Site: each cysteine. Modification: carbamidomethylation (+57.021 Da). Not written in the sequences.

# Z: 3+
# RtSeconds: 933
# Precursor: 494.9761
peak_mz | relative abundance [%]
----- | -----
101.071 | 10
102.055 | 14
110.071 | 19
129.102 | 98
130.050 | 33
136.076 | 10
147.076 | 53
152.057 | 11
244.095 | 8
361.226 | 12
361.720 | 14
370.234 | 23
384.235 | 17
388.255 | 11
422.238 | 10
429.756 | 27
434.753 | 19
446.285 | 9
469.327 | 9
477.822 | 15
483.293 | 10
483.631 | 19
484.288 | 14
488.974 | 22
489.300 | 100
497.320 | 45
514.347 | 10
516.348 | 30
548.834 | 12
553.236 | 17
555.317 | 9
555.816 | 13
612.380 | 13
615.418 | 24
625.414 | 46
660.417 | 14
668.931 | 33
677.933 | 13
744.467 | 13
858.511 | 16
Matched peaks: 147.076 is y1 | 388.255 is y3 | 516.348 is y4 | 615.418 is y5 | 744.467 is y6 | 858.511 is y7 | 429.756 is y7++ | 384.235 is b3 | 497.320 is b4 | 625.414 is b5 | 370.234 is b6++ | 434.753 is b7++ | 484.288 is b8++ | 612.380 is b10++ | 668.931 is b11++ | 130.050 is y1-NH3 | 361.226 is b6-H2O++ | 361.720 is b6-NH3++ | 660.417 is b11-NH3++ | 469.327 is a4 | 488.974 is p-H2O+++ | 489.300 is p-NH3+++ | 101.071 is imm. Q | 102.055 is imm. E
Rank 1: NRIIKNEVKKLQ
Reliability: secure, 99%
Calculated mass: 1481.9042 Da
Mass error: +1.5 ppm
Bond coverage: 9 of 11
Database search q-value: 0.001
Source protein: Large ribosomal subunit protein eL14 (RPL14, P50914)
Residues whose order the peaks leave open: N1-I3

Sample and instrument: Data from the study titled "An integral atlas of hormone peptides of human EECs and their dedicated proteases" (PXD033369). Sample source (organism): Homo sapiens. Conditions of this sample: genotype: CPE knockout. Digestion: none; peptides measured without protease treatment. Note that the instrument was Orbitrap Exploris 480.